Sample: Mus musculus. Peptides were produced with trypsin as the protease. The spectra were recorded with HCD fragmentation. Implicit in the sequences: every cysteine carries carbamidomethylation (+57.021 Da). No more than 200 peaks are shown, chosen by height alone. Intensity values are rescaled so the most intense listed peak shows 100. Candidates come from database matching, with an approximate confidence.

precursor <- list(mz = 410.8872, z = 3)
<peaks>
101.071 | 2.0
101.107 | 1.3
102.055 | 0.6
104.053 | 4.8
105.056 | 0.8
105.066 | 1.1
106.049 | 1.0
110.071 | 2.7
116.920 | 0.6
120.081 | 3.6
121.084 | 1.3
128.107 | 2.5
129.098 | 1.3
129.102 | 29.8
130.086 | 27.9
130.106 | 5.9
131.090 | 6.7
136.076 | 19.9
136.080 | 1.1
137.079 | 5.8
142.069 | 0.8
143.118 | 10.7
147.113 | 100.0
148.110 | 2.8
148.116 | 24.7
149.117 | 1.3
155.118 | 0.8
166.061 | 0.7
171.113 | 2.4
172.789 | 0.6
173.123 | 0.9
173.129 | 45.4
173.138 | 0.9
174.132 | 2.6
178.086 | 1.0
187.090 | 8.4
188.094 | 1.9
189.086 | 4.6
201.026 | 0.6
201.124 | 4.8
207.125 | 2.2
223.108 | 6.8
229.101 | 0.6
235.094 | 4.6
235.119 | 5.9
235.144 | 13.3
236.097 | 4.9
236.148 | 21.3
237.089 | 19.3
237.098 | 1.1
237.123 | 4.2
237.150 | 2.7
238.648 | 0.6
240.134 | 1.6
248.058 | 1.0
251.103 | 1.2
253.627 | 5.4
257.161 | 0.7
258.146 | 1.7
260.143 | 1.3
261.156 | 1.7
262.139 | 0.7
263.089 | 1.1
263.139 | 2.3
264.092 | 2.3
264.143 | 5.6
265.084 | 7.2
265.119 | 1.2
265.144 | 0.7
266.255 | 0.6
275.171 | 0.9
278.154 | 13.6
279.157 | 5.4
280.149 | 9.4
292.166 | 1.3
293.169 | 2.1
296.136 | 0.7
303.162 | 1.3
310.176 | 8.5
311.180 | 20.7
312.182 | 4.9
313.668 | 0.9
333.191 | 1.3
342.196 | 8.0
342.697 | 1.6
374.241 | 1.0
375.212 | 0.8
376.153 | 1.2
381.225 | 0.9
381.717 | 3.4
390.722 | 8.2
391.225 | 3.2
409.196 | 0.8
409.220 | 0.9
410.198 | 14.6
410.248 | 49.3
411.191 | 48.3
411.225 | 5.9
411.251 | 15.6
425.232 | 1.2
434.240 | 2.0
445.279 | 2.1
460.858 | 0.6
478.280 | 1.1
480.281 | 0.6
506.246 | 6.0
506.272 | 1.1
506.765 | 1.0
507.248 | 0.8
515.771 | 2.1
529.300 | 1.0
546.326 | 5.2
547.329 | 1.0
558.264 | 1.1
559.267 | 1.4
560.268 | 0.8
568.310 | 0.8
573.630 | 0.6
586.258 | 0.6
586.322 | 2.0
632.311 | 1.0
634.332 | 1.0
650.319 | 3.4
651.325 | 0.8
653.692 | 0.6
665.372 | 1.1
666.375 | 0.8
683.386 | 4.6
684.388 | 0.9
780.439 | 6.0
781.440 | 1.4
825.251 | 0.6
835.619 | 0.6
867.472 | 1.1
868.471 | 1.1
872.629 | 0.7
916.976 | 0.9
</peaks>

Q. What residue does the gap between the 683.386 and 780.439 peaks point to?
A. They sit 97.053 apart, and that matches proline (P) (residue mass 97.053).

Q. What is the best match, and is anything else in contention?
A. SIYSPHTGIQK (99%)

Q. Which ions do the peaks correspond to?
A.
101.07 imm. Q
101.11 imm. K
110.07 imm. H
129.10 y1-H2O
130.09 y1-NH3
130.11 y1-H2O isotope
131.09 y1-NH3 isotope
136.08 imm. Y
137.08 imm. Y isotope
143.12 internal-GI-CO
147.11 y1
148.12 y1 isotope
171.11 internal-GI
173.13 a2
174.13 a2 isotope
201.12 b2
207.13 internal-PH-CO
223.11 internal-YS-CO
235.12 internal-PH
251.10 internal-YS
257.16 y2-H2O
258.15 y2-NH3
275.17 y2
296.14 internal-HTG
333.19 y6-H2O++
342.20 y6++
342.70 y6++ isotope
381.72 y7-H2O++
390.72 y7++
391.23 y7++ isotope
409.22 internal-HTGI
425.23 y8-H2O++
434.24 y8++
445.28 y4
506.27 internal-PHTGI
506.77 y9-H2O++
515.77 y9++
529.30 y5-NH3
546.33 y5
547.33 y5 isotope
634.33 internal-PHTGIQ
665.37 y6-H2O
666.38 y6-H2O isotope
683.39 y6
684.39 y6 isotope
780.44 y7
781.44 y7 isotope
867.47 y8
868.47 y8 isotope